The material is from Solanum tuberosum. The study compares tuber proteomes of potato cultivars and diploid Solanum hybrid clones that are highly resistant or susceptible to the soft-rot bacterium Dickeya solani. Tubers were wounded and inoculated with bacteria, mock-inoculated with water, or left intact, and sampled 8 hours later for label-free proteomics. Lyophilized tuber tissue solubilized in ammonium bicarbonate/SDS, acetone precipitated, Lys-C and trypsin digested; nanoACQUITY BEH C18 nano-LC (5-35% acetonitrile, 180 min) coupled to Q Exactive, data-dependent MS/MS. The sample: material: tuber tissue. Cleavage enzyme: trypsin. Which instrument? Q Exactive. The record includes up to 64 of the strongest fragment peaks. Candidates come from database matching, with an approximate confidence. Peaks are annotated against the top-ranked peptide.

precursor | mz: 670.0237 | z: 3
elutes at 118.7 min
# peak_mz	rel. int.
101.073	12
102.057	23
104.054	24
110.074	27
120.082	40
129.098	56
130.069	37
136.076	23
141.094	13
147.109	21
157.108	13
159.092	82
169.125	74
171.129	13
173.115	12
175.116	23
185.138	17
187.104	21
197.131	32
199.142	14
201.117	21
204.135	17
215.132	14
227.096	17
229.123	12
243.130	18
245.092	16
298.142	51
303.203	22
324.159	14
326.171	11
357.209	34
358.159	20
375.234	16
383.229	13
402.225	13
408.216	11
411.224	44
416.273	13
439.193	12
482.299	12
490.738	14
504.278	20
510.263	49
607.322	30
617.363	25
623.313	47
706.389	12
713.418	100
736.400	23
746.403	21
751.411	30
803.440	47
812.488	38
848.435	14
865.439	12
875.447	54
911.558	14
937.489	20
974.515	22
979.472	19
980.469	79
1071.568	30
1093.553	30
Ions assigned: 102.057 immonium E; 157.108 y1-H2O; 159.092 immonium W; 326.171 int PVE; 358.159 int VEE; 375.234 y3; 504.278 y4; 510.263 b5; 617.363 y5; 623.313 b11-NH3++; 746.403 y6; 751.411 b7; 875.447 y7; 937.489 b8; 974.515 y8; 1071.568 y9
Candidate peptides:
1. TGTHLLQWPVEEIESLR (confident, 99%)
Elemental formula: C90H142N24O28
Monoisotopic mass: 2007.0425 Da
Mass error: +3.3 ppm
Observed mass: 2007.049 Da